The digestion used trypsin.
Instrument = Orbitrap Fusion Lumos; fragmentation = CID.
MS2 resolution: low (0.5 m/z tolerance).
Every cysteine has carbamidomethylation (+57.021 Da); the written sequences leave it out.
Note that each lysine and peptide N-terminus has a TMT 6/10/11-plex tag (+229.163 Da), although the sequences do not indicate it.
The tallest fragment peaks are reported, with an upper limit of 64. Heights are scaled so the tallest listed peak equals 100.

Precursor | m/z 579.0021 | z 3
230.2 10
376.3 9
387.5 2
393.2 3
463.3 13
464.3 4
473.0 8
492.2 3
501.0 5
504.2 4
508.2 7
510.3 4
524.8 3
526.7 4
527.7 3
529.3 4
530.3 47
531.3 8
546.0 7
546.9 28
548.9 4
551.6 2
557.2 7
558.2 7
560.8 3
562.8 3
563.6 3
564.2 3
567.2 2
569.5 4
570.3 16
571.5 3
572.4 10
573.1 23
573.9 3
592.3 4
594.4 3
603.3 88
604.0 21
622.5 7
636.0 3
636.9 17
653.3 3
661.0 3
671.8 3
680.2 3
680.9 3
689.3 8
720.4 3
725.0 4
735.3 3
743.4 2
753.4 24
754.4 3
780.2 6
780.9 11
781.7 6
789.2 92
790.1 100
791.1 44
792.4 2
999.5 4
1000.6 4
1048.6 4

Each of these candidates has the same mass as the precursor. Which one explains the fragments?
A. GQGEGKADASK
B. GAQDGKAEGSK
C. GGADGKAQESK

Choice C, GGADGKAQESK. Series b and y, matched ions: 8 for A, 8 for B and 14 for C.

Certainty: 99%
Annotation:
- y1, 376.3
- y2, 463.3
- y2 13C, 464.3
- b6(2+), 473.0
- b4, 530.3
- b4 13C, 531.3
- b8(2+), 572.4
- parent-18(3+), 573.1
- y3, 592.3
- y7(2+), 603.3
- b9(2+), 636.9
- y8(2+), 661.0
- y4, 720.4
- y10(2+), 725.0